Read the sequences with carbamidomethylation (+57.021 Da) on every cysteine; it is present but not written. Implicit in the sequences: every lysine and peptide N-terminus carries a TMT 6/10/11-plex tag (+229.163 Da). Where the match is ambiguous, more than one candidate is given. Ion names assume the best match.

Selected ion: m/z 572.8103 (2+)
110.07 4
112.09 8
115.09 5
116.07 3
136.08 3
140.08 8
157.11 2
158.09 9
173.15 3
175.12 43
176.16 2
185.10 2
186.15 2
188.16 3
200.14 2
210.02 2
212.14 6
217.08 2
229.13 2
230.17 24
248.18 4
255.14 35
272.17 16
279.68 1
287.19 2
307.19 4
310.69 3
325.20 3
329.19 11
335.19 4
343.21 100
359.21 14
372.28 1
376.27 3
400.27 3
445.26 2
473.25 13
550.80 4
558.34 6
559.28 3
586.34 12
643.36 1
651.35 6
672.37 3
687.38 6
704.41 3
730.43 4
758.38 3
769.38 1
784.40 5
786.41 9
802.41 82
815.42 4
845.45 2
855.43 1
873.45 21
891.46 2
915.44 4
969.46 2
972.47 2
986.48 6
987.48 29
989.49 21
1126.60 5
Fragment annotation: y1 175.12 | y2 272.17 | y3 343.21 | y5 559.28 | y6 672.37 | y7 786.41 | b1 359.21 | b2 473.25 | b3 586.34 | b4 687.38 | b5 802.41 | b6 873.45 | y1-18 157.11 | y1-17 158.09 | y2-17 255.14 | y3-18 325.20 | y7-17 769.38 | b5-18 784.40 | b6-18 855.43 | a2 445.26 | a3 558.34 | internal TD 217.08 | Imm-R-17 112.09 | cleaved tag 230.17
Peptide matches:
  ENLTDAPR, probability 99%
PTMs: only the fixed ones
Elemental formula: C45[13C]4H82N13[15N]O17
Monoisotopic mass: 1143.6087 Da
Precursor error: -2.3 ppm
Intensity explained: 70%
Cleavages seen: 7 of 7
Protein match: Calcium load-activated calcium channel (NEMVEDRAFT_v1g179997, A7RN03)
Position in protein: 52-59
Organism: Nematostella vectensis
Order not shown by the fragments: none

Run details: The sample was taken from Nematostella vectensis. Recorded for this sample: material: decellularized mesoglea (extracellular matrix). Cleavage enzyme: trypsin. The instrument in this experiment was Q Exactive.